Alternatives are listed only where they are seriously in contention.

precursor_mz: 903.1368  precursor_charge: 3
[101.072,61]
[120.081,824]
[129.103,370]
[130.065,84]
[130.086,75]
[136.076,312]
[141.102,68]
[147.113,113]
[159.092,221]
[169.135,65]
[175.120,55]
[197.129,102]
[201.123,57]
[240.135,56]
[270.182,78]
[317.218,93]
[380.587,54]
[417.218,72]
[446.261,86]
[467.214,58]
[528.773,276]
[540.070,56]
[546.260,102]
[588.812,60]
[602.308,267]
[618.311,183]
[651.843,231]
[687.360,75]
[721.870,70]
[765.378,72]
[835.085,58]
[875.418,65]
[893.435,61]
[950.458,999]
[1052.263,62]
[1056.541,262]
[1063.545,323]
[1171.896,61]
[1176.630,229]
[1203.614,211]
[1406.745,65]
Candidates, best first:
1. GLVM(+15.99)EPLTQAFVASALLGQFGDEAVK: 99%
Formula: C122H195N29O38S
Calculated mass: 2706.3939 Da
Error: -2.0 ppm
Measured neutral mass: 2706.389 Da
Order taken from the database: G1-V3, P6-A10, V12-A15, G21-D22, A24-V25
Explained peaks: y1 147.113, y3 317.218, y4 446.261, y6 618.311, y7 765.378, y8 893.435, y9 950.458, y10 1063.545, y11 1176.630, y11²⁺ 588.812, b3 270.182, b4 417.218, b5 546.260, b10 1056.541, b11 1203.614, y1-H2O 129.103, y1-NH3 130.086, imm(Q) 101.072, imm(F) 120.081

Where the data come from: The sample was digested using trypsin. Spectra were acquired on Q Exactive HF.